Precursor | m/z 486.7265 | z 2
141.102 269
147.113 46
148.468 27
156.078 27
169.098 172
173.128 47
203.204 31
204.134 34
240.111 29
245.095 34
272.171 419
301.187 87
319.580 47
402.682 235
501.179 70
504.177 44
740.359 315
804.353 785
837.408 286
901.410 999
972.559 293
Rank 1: APPM(+15.99)DGSPGK
Estimated probability: 99%
Lower-ranked matches: none
Modifications: oxidation on M4 | Formula: C40H65N11O15S | Calculated mass: 971.4382 Da | Intensity explained: 77% | Cleavages seen: 5 of 9 | Termini: one end was not made by the enzyme | Residues the ladder does not order: P3-S7
Ion assignments: {"901.41": "y9", "804.35": "y8", "740.36": "y8-CH4SO", "837.41": "y9-CH4SO", "141.10": "a2", "402.68": "y8++", "169.10": "b2", "301.19": "y3", "147.11": "y1", "504.18": "internal PM(+15.99)DGS", "204.13": "y2", "245.10": "internal PM(+15.99)"}

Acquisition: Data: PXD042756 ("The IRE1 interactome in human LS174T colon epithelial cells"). The biological material was derived from Homo sapiens. Sample details: strain: LS174T; material: colon epithelial cell line. Peptides were produced with trypsin as the protease. Instrument for these spectra: Q Exactive. Charge deconvolution was applied to those fragments whose charge was readable.